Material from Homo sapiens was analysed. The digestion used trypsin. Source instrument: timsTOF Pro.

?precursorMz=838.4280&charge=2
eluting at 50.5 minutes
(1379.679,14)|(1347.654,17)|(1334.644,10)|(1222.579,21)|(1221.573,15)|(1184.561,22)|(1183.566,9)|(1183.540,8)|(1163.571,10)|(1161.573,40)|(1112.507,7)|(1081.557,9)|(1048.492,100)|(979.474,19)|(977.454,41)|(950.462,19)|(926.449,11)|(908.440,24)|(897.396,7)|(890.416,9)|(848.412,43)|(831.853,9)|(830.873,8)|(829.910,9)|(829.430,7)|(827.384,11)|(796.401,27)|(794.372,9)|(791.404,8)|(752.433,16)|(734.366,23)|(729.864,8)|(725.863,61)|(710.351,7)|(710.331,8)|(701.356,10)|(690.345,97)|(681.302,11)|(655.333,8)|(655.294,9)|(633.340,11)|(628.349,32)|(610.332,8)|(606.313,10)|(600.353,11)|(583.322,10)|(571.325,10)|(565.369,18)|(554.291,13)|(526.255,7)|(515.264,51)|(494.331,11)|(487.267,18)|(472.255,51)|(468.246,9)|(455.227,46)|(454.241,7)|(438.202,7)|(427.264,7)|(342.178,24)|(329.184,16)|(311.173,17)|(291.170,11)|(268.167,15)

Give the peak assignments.
291.170 -> y(3); 606.313 -> y(6); 734.366 -> y(7); 848.412 -> y(8); 977.454 -> y(9); 1048.492 -> y(10); 1161.573 -> y(11); 1347.654 -> y(12); 329.184 -> b(3); 515.264 -> b(4); 628.349 -> b(5); 311.173 -> b(3)-H2O; 610.332 -> b(5)-H2O; 487.267 -> a(4); 600.353 -> a(5); 829.910 -> precursor-NH3++

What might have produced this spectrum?
LSQWIAENQDSLGSK, probability 0.99

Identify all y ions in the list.
y3, y6, y7, y8, y9, y10, y11 and y12.

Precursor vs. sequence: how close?
Theoretical m/z 838.4179; mass error +12.0 ppm.